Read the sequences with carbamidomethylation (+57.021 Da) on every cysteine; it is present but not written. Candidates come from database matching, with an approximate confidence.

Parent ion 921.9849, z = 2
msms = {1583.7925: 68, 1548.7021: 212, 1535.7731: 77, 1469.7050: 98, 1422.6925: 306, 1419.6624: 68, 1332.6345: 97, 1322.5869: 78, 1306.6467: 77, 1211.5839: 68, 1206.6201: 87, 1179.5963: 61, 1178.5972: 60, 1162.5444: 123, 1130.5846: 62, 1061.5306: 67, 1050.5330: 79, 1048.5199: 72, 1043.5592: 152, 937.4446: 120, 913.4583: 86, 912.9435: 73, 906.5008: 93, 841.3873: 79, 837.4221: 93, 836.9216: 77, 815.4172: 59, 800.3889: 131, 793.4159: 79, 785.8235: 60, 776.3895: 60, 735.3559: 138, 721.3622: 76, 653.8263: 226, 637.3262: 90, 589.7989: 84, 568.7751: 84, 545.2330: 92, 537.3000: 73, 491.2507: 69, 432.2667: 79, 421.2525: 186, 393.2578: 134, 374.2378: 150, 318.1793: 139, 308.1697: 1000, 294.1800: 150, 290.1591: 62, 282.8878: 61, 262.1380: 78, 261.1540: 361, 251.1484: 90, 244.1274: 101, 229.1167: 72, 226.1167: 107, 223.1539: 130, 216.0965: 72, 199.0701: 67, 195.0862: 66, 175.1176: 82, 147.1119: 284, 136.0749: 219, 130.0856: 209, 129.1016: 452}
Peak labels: 308.1697 b(3), 129.1016 y(1)-18, 261.1540 y(2), 1422.6925 y(11), 147.1119 y(1), 653.8263 b(11)(2+), 136.0749 Imm-Y, 130.0856 y(1)-17, 421.2525 b(4), 1043.5592 y(8), 374.2378 y(3), 735.3559 b(12)(2+), 393.2578 a(4), 800.3889 b(7), 223.1539 int(HI-28), 937.4446 b(8), 244.1274 y(2)-17, 1469.7050 b(12), 906.5008 y(7), 837.4221 y(13)(2+) M+1, 251.1484 int(HI), 637.3262 b(6), 1206.6201 y(9), 913.4583 precursor-17(2+), 589.7989 b(10)(2+), 1050.5330 b(9), 793.4159 y(6), 1306.6467 b(11), 836.9216 y(13)(2+), 1535.7731 y(12), 537.3000 y(4), 195.0862 int(GH), 290.1591 b(3)-18, 1179.5963 b(10) M+1, 1178.5972 b(10), 776.3895 y(6)-17
Candidates, best first: {"LGHISEYHLQQYINK": "90%"}
Formula: C84H127N23O24 | Theoretical neutral mass: 1841.9424 Da | Precursor mass error: +6.9 ppm | Matched intensity: 71% | Backbone bonds with an ion: 12 of 14 | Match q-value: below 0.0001 | From protein: Periplakin (PPL, A0A671V0I1) | Residues the ladder does not order: L1-G2, S5-E6

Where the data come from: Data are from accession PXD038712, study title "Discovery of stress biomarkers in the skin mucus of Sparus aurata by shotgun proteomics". The sample originates from Sparus aurata. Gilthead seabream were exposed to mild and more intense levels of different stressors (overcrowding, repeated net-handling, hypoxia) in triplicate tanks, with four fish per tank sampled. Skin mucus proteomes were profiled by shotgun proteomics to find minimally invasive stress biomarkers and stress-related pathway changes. Sample conditions: material: skin mucus; treatment: hypoxia. The proteins were cleaved with trypsin. MS used: Q Exactive.